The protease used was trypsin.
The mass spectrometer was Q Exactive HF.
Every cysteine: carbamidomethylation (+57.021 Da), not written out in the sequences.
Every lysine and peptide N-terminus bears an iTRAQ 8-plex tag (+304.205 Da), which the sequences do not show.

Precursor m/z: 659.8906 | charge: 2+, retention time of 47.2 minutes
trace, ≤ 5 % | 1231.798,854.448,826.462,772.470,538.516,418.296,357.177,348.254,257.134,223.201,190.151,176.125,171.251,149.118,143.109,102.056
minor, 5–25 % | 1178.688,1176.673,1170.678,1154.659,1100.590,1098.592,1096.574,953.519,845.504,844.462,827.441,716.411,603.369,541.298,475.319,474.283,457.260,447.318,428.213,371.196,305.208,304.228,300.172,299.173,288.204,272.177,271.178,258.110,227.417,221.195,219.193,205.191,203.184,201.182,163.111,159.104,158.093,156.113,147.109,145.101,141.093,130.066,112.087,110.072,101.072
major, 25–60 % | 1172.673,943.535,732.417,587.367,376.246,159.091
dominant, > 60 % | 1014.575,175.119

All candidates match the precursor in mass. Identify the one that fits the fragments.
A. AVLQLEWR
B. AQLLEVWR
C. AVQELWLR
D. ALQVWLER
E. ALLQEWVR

Candidate C, AVQELWLR.

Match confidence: near certain
Peak identities: 101.072 -> imm(Q), 102.056 -> imm(E), 112.087 -> imm(R-NH3), 158.093 -> y1-NH3, 159.091 -> imm(W), 175.119 -> y1, 258.110 -> QE internal, 271.178 -> y2-NH3, 272.177 -> LW-CO internal, 288.204 -> y2, 300.172 -> LW internal, 348.254 -> a1, 357.177 -> VQE internal, 376.246 -> b1, 447.318 -> a2, 457.260 -> y3-NH3, 474.283 -> y3, 475.319 -> b2, 587.367 -> y4, 603.369 -> b3, 716.411 -> y5, 732.417 -> b4, 826.462 -> y6-H2O, 827.441 -> y6-NH3, 844.462 -> y6, 845.504 -> b5, 943.535 -> y7